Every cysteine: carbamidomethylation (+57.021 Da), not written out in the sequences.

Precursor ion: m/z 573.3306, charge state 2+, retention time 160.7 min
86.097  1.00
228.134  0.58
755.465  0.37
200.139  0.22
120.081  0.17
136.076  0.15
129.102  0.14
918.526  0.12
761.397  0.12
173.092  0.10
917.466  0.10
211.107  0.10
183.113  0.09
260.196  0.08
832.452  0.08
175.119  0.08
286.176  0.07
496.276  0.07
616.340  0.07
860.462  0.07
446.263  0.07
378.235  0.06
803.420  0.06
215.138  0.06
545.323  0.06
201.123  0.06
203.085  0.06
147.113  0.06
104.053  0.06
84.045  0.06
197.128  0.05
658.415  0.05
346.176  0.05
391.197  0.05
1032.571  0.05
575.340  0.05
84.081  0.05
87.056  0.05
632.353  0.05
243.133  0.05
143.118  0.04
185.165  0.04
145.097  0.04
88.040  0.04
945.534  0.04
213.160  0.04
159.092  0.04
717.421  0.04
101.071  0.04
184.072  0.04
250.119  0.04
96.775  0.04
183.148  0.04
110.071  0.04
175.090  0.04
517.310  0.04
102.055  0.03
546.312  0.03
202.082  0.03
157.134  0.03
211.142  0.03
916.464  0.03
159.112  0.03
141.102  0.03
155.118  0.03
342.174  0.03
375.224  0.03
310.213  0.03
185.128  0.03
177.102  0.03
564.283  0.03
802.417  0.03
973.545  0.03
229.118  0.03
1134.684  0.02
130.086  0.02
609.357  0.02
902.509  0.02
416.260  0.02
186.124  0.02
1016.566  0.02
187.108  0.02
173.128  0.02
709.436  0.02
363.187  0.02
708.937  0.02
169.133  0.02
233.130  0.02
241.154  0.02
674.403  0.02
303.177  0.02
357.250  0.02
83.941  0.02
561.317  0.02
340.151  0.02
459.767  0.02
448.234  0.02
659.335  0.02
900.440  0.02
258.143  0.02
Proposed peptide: INYPLVADLK 99%
Chemical formula: C54H88N12O15 | Monoisotopic mass: 1144.6492 Da | Bonds covered: 9 of 9 | Termini: one end was not made by the enzyme
Marked peaks: 84.081 (immonium K-17); 86.097 (immonium L/I); 87.056 (immonium N); 88.040 (immonium D); 129.102 (y1-18); 130.086 (y1-17); 136.076 (immonium Y); 147.113 (y1); 183.148 (int PL-28); 185.165 (int LV-28); 200.139 (a2); 201.123 (int DL-28); 211.107 (b2-17); 211.142 (int PL); 213.160 (int LV); 228.134 (b2); 229.118 (int DL); 260.196 (y2); 310.213 (int PLV); 375.224 (y3); 378.235 (y7^2+); 391.197 (b3); 446.263 (y4); 459.767 (y8^2+); 496.276 (int PLVAD); 545.323 (y5); 609.357 (int PLVADL); 658.415 (y6); 755.465 (y7); 918.526 (y8); 1032.571 (y9)

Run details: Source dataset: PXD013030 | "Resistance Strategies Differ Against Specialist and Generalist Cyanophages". Conditions of this sample: organism: Synechococcus; treatment: cyanophage infection. Digestion was done with trypsin. MS2 spectra: HCD, acquired on Q Exactive.